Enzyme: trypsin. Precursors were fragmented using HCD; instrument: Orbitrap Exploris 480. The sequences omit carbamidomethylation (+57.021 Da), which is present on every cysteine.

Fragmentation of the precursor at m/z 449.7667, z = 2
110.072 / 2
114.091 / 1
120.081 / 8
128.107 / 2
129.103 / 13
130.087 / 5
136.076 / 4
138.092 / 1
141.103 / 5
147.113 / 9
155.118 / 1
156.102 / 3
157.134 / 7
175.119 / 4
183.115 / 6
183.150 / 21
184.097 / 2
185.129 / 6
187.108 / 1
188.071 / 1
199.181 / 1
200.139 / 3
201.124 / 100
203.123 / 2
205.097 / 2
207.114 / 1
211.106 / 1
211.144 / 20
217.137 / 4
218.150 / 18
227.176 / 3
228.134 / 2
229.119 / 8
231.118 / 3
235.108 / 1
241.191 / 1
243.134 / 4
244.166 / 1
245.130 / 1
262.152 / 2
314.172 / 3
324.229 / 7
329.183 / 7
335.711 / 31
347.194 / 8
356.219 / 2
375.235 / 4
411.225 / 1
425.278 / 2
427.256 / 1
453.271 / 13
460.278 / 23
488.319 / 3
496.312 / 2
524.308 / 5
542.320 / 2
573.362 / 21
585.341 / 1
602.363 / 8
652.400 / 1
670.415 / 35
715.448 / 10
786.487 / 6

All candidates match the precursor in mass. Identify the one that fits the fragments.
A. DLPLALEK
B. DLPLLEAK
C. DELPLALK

Option B.

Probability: 99%
Peak assignments: y1 at 147.113, y2 at 218.150, y3 at 347.194, y4 at 460.278, y5 at 573.362, y6 at 670.415, y6++ at 335.711, b2 at 229.119, y1-H2O at 129.103, y1-NH3 at 130.087, y2-H2O at 200.139, y3-H2O at 329.183, y6-H2O at 652.400, b2-H2O at 211.106, a2 at 201.124, internal-LP-CO at 183.150, internal-LL-CO at 199.181, internal-LP at 211.144, internal-LL at 227.176, internal-LE at 243.134, internal-LEA at 314.172, internal-LPL at 324.229, internal-LLE at 356.219, internal-LLEA at 427.256, internal-PLLE at 453.271, internal-PLLEA at 524.308